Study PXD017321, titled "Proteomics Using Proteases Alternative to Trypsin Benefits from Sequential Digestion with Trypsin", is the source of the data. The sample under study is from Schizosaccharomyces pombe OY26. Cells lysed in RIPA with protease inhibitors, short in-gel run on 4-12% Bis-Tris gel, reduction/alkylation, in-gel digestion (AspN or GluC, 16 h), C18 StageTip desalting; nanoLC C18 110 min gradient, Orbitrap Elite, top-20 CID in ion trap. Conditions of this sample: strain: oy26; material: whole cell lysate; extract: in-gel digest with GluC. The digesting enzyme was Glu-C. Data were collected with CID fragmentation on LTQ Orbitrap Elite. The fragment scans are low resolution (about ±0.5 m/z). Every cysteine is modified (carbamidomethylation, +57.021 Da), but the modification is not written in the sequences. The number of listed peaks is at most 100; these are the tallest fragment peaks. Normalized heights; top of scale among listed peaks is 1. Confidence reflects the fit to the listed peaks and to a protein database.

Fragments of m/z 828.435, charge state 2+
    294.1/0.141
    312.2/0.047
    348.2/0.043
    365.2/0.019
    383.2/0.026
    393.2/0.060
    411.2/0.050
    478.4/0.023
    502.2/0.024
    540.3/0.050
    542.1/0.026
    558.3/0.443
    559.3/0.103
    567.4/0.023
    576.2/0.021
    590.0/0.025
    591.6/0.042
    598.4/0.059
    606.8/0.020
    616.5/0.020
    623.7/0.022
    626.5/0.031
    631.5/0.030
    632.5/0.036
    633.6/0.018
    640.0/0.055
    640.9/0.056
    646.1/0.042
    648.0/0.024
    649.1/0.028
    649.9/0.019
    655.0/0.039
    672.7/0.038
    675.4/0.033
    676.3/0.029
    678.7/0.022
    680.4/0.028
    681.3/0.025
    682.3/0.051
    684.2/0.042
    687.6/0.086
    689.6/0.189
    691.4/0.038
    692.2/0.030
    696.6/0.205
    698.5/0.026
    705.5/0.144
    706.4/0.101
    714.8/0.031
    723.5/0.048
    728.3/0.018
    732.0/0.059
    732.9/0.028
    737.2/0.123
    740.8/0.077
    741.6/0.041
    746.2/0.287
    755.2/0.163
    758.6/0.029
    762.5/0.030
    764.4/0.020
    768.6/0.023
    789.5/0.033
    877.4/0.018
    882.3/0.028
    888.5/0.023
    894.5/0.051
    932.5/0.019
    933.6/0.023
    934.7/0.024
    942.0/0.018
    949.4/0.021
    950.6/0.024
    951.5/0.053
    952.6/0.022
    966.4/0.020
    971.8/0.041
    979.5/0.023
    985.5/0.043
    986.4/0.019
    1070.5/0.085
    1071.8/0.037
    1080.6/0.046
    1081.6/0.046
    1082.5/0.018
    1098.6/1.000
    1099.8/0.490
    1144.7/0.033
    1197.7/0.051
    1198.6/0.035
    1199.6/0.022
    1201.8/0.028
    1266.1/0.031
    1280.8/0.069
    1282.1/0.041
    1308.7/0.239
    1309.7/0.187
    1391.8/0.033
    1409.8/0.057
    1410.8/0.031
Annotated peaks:
mz,ion
348.2,y3+ +TVE
558.3,y5+ +PI
705.5,y6+ +F
762.5,y7+ +G
950.6,y9+ +TS
478.4,b4+
706.4,b6+ +LD
894.5,b8+ +TS
951.5,b9+ +G
1098.6,b10+ +F
1308.7,b12+ +PI
1409.8,b13+ +T
755.2,b14++ +V
540.3,y5-H2O+
932.5,y9-H2O+
789.5,b7-H2O+
877.4,b8-NH3+
1080.6,b10-H2O+
1081.6,b10-NH3+
1391.8,b13-H2O+
696.6,b13-H2O++
746.2,b14-H2O++
1070.5,a10+
1280.8,a12+
559.3,y5+ iso1
952.6,b9+ iso1
1082.5,b10-NH3+ iso1
1099.8,b10+ iso1
1309.7,b12+ iso1
Peptide matches:
1. LNLHLDTSGFPITVE, 0.99
Monoisotopic mass: 1654.8566 Da; Matched intensity: 60%; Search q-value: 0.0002; Protein match: Uncharacterized but2-like protein C27D7.09c (SPAC27D7.09c, O42663); Protein's organism: Schizosaccharomyces pombe; Stretches of unproven order: L1-H4, L5-D6, T7-S8, P11-I12